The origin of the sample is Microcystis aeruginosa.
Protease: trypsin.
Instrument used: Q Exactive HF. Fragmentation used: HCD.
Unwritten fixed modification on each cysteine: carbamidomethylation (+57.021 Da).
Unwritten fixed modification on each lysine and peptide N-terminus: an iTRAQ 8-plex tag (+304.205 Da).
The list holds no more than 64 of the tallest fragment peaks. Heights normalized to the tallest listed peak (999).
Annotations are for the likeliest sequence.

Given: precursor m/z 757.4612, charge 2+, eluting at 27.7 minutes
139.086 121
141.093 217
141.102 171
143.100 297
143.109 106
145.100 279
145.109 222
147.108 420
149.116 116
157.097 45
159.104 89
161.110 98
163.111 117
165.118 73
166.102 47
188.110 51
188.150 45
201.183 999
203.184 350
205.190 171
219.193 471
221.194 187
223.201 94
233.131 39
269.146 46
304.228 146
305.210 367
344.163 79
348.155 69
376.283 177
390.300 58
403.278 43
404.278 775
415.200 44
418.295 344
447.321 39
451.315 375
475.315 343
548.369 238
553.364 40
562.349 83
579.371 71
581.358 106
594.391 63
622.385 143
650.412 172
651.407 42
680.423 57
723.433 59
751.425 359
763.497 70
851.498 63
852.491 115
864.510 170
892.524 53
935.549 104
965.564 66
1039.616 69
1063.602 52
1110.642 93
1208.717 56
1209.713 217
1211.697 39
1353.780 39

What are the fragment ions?
305.210: cleaved tag, 348.155: int AFE, 376.283: a1, 404.278: b1, 447.321: a2, 451.315: y1, 475.315: b2, 562.349: y2-NH3, 579.371: y2, 594.391: a3, 622.385: b3, 650.412: y3, 723.433: a4, 751.425: b4, 763.497: y4, 864.510: b5, 892.524: y5, 935.549: b6, 1039.616: y6, 1063.602: b7, 1110.642: y7

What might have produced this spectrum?
VAFEIAQK (firm, 99%)

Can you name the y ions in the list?
y1, y2, y3, y4, y5, y6 and y7.